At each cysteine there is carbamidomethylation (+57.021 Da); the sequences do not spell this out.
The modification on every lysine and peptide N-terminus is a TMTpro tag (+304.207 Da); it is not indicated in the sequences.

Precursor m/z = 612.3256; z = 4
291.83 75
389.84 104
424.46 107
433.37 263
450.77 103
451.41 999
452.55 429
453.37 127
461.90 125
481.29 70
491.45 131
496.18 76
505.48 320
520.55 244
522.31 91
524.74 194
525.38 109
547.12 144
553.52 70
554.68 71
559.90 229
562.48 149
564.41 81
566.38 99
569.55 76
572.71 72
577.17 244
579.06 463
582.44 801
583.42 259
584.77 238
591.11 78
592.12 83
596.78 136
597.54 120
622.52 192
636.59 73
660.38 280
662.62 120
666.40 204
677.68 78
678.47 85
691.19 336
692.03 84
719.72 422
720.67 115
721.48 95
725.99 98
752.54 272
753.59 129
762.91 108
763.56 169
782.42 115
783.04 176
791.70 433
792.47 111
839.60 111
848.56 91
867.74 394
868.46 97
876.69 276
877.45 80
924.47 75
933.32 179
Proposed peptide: SSGAGGGSGSGGSGSGGLIGLMK (secure)
Modifications: only the fixed ones | Monoisotopic mass: 2445.2779 Da | Precursor error: -1.9 ppm | Explained intensity: 46% | Cleavages seen: 9 of 22 | Protein: E3 ubiquitin-protein ligase CBL (CBL, P22681) | Neutral mass: 2445.273 Da
Annotation: 451.41: y1, 582.44: y2, 291.83: y2^2, 752.54: y4, 547.12: y8^2, 662.62: y11^2, 691.19: y12^2, 719.72: y13^2, 762.91: y14^2, 505.48: b10^2, 562.48: b12^2, 876.69: b20^2, 933.32: b21^2, 564.41: y2-H2O, 553.52: b12-H2O^2, 867.74: b20-H2O^2, 791.70: y15^2 or b18^2, 583.42: y2 iso1, 753.59: y4 iso1

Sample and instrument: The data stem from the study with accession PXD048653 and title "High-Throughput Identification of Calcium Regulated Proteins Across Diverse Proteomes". Material from Homo sapiens was analysed. The proteins had been digested by trypsin. Instrument and fragmentation method: Orbitrap Eclipse, CID. Fragment masses are of low resolution, good to about 0.5 m/z.